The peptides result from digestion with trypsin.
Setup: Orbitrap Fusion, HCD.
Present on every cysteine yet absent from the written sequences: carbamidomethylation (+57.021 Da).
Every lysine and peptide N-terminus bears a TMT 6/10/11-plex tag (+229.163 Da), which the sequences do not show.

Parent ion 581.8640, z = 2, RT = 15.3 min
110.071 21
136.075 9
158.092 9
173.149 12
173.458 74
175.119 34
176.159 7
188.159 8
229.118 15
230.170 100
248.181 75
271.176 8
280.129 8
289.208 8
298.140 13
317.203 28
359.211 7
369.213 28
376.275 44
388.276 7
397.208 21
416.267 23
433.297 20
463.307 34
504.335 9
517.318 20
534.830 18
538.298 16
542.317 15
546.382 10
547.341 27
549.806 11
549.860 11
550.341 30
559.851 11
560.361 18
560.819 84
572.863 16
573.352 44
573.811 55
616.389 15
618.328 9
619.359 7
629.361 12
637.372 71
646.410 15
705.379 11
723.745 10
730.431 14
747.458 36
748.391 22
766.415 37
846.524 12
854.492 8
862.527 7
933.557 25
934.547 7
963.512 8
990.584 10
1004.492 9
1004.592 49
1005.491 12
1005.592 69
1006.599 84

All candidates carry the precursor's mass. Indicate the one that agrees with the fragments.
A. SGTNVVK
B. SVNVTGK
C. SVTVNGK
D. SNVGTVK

Select C (SVTVNGK).

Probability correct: 99%
Identified fragments: 230.17 = cleaved tag, 289.21 = a1, 317.20 = b1, 376.28 = y1, 388.28 = a2, 416.27 = b2, 433.30 = y2, 517.32 = b3, 547.34 = y3, 572.86 = precursor-H2O++, 573.35 = precursor-NH3++, 616.39 = b4, 646.41 = y4, 730.43 = b5, 747.46 = y5, 846.52 = y6